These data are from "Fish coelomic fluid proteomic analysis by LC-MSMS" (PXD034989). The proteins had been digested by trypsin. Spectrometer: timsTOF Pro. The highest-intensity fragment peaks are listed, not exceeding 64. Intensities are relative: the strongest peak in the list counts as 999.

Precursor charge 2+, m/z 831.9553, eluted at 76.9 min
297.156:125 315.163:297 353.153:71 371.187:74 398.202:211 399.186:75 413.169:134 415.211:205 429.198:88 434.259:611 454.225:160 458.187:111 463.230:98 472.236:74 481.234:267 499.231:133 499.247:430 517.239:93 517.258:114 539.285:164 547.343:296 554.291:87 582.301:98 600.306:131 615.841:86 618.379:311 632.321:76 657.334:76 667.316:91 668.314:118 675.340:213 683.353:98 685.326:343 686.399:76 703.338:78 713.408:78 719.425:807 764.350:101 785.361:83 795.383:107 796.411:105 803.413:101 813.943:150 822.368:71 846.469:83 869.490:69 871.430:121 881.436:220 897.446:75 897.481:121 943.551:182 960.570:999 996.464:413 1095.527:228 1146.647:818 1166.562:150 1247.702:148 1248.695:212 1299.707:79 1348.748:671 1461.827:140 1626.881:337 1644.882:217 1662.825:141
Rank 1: NSITTWQITAISLSK (firm, 99%)
Mods: none
Molecular formula: C74H123N19O24
Calculated mass: 1661.8988 Da
Error: -1.7 ppm
Matched intensity: 57%
Cleavages seen: 9 of 14
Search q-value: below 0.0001
Protein match: Complement C3 (LOC106605128, A0ABM3ETF7)
Residues: 802-816
Order not fixed by the main ion series: N1-S2, Q7-I8, S12-K15
Assignments: 297.156: b3-H2O; 315.163: b3; 398.202: b4-H2O; 399.186: b4-NH3; 434.259: y4; 499.247: b5-H2O; 517.239: TTWQ internal; 517.258: b5; 547.343: y5; 615.841: y11-NH3²⁺; 618.379: y6; 675.340: a6; 685.326: b6-H2O; 703.338: b6; 719.425: y7; 943.551: y9-NH3; 960.570: y9; 1146.647: y10; 1247.702: y11; 1248.695: y11 iso1; 1348.748: y12; 1461.827: y13